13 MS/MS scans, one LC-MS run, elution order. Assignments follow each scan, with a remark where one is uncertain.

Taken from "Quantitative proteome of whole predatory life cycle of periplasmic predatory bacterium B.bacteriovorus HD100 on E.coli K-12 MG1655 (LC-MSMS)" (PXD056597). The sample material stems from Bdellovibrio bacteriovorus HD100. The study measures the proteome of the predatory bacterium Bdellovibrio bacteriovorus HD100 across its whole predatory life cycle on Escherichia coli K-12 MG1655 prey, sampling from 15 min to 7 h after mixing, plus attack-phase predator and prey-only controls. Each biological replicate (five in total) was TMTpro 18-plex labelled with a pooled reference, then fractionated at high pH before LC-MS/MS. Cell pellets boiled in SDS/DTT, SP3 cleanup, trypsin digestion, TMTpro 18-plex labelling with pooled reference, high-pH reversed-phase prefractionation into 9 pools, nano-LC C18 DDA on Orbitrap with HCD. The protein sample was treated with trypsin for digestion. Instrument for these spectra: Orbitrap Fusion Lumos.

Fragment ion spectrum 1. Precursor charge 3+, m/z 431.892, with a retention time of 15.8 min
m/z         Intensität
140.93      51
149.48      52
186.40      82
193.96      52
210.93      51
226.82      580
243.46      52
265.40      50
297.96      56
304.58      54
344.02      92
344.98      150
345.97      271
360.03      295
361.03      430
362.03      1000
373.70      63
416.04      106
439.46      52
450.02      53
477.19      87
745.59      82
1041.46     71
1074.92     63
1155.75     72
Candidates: unassigned

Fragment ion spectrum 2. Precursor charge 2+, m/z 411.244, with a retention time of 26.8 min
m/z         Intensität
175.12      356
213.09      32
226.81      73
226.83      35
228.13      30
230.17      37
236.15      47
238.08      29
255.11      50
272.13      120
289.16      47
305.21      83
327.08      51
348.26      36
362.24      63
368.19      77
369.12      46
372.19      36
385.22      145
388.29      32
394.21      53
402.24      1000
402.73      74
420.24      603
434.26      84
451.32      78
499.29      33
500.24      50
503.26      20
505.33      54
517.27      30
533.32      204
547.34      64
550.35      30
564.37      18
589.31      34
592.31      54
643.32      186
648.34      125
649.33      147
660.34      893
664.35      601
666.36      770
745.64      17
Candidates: unknown

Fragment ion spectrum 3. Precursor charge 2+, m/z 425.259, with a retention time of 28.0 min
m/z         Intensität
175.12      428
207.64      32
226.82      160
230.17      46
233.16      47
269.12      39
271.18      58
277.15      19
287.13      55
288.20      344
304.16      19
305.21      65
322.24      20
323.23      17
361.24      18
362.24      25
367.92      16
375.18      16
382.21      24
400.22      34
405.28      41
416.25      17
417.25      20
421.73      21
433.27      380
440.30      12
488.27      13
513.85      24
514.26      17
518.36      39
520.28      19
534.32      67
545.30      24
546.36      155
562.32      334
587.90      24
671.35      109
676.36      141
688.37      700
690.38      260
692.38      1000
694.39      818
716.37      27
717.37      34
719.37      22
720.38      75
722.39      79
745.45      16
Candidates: unknown

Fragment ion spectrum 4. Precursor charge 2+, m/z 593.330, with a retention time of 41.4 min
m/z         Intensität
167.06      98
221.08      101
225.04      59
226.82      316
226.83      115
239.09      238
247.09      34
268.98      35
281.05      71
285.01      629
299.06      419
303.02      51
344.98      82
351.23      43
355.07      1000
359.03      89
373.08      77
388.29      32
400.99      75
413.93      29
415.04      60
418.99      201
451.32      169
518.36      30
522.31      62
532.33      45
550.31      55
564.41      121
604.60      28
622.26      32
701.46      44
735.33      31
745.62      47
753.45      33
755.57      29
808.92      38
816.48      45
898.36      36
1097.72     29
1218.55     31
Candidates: not identified

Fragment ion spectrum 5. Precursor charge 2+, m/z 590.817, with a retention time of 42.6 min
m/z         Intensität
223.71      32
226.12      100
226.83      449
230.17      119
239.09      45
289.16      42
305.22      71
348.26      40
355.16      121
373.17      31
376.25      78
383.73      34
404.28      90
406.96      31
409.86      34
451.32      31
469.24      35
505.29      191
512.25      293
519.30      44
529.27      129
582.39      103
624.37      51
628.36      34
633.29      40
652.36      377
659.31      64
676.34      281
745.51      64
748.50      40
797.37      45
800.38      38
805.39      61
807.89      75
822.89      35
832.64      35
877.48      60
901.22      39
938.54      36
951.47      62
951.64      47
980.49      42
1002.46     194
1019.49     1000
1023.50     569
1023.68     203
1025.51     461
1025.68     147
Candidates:
* [+304.2071]-AEFPQER	weak, 55%
Peak annotations: 305.22: whole tag, 348.26: a1, 355.16: int. PQE, 376.25: b1, 505.29: b2, 512.25: y4-NH3, 529.27: y4, 624.37: a3, 652.36: b3, 659.31: y5-NH3, 676.34: y5, 805.39: y6, 877.48: b5

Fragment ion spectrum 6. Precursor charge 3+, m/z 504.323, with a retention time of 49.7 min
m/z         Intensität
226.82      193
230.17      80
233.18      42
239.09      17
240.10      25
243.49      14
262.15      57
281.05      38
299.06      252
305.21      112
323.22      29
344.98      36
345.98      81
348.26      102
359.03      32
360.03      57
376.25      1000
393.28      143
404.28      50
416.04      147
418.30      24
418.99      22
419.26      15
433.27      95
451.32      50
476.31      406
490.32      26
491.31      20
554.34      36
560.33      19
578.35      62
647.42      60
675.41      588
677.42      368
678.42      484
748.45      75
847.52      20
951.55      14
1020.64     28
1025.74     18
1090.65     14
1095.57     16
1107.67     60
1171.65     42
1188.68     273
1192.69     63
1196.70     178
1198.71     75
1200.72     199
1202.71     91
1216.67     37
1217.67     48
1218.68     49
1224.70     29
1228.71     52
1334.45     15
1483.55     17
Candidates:
* [+304.2071]-VSSLGVGK[+304.2071]R	moderate, 75%
Peak annotations: 305.21: whole tag, 404.28: b1, 491.31: b2, 554.34: y8++, 560.33: b3-H2O, 578.35: b3, 647.42: y3-NH3, 748.45: b5, 847.52: b6, 1020.64: y7, 1090.65: y8-NH3, 1107.67: y8

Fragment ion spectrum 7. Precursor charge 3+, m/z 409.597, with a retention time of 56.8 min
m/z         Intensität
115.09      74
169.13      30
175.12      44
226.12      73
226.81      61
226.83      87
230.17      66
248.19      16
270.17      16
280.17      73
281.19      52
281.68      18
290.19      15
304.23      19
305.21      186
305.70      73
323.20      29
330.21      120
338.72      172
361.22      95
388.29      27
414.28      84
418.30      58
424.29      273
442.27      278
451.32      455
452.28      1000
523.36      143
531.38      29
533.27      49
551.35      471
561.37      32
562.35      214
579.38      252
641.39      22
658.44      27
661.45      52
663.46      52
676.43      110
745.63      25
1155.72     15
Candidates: unassigned

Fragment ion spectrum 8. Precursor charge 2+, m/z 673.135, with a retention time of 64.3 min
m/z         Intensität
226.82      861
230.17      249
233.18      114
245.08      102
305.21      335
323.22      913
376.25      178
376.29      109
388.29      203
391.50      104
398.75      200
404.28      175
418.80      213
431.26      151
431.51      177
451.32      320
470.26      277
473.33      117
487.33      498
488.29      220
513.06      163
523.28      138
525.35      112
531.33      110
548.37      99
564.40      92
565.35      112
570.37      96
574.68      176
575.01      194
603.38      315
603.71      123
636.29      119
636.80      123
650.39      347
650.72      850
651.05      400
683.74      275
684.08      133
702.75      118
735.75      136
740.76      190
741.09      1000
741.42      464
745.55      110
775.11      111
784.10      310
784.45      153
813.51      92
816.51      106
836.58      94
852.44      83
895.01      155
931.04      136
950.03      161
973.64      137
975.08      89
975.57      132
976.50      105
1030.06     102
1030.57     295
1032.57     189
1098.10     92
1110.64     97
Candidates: unassigned

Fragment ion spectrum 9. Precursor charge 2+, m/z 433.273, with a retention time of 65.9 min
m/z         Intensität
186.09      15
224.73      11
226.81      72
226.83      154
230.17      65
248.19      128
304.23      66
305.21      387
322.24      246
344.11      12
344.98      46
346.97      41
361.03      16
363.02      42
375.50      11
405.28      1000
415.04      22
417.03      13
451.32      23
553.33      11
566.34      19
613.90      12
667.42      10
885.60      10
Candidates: unknown

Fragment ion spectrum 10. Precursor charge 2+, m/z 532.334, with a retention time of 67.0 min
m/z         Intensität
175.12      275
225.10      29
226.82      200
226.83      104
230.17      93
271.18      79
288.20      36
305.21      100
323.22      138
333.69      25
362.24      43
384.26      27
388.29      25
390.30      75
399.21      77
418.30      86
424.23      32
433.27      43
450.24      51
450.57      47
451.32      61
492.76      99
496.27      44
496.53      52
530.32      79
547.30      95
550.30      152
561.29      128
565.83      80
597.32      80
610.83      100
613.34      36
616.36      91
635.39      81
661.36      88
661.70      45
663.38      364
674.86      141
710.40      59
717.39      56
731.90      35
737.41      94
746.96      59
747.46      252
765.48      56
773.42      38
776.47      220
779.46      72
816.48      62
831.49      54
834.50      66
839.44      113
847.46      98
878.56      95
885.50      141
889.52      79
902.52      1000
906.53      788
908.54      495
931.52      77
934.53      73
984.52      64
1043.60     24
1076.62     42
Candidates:
* [+304.2071]-GMGLIIR	weak, 55%
Peak annotations: 175.12: y1, 271.18: y2-NH3, 288.20: y2, 305.21: whole tag, 362.24: b1, 384.26: y3-NH3, 550.30: b3, 635.39: a4, 663.38: b4, 776.47: b5

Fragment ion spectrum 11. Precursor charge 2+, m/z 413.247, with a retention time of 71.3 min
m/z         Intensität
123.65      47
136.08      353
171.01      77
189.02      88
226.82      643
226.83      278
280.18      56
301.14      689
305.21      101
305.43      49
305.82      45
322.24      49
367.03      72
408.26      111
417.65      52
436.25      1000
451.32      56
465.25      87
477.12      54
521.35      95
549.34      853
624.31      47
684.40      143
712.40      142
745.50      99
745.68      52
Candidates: not identified

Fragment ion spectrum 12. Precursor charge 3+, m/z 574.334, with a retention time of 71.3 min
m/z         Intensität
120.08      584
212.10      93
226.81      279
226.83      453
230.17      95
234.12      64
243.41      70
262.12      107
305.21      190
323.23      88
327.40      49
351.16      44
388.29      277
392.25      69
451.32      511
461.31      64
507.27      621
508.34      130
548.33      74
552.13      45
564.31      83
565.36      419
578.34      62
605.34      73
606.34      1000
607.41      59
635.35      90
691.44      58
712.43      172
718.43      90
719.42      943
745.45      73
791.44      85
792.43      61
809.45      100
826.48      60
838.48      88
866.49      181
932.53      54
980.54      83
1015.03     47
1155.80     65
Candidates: not identified

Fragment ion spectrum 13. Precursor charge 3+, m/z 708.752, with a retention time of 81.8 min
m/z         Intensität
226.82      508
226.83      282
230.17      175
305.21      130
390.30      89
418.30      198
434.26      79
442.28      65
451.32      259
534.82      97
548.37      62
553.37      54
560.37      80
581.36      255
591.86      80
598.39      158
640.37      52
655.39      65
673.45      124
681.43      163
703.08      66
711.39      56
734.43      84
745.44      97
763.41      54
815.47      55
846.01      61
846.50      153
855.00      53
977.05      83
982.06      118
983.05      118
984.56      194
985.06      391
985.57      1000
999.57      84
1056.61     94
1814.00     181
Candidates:
* [+304.2071]-EMAK[+304.2071]IQSAIQAVAR	moderate, 75%
Peak annotations: 305.21: whole tag, 434.26: b1, 534.82: b4++, 655.39: b6++, 703.08: parent-NH3+++, 734.43: b8++, 815.47: y8, 846.01: y13++, 855.00: b10++, 1056.61: y10